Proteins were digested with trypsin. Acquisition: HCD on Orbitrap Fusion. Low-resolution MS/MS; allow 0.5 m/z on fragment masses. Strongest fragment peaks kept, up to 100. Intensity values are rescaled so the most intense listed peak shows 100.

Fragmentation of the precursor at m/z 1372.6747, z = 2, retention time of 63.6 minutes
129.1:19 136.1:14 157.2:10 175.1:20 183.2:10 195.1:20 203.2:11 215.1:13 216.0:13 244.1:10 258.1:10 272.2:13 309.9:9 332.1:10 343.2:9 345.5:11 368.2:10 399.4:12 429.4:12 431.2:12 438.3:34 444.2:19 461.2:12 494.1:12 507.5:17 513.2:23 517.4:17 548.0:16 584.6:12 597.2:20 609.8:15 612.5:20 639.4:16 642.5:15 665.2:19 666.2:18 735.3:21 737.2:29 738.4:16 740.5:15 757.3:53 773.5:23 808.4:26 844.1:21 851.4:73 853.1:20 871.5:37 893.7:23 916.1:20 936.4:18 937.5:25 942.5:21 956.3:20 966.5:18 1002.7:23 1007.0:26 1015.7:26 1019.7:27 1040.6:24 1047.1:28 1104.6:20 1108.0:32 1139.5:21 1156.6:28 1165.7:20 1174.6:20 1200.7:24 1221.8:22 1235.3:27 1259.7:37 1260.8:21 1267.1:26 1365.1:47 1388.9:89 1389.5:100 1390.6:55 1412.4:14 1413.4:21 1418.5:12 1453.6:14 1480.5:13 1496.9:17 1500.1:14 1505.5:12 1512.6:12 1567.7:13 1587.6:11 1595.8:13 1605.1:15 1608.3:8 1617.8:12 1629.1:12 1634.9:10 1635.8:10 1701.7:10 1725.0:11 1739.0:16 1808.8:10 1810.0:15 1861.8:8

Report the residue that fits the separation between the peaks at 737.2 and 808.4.
The difference is 71.2, which corresponds to alanine (A), residue mass 71.0.

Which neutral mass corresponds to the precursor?
2743.335 Da, where the mass equals 2 times (m/z − 1.00728).

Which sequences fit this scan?
GHQDVEAAQAEYVEKFANPFPAAVR (0.98)

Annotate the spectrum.
175.1,y1 +R
513.2,y5
757.3,y7 +PF
871.5,y8 +N
942.5,y9 +A
1808.8,y16
1104.6,y20++
195.1,b2 +GH
438.3,b4 +QD
737.2,b7 +VEA
808.4,b8 +A
936.4,b9 +Q
1200.7,y11-NH3 or b22++
136.1,imm(Y)

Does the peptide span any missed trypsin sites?
Uncut after K15; total 1.

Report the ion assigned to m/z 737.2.
The peak at m/z 737.2 comes from b7, that is, the first 7 residues (GHQDVEA), charge 1+.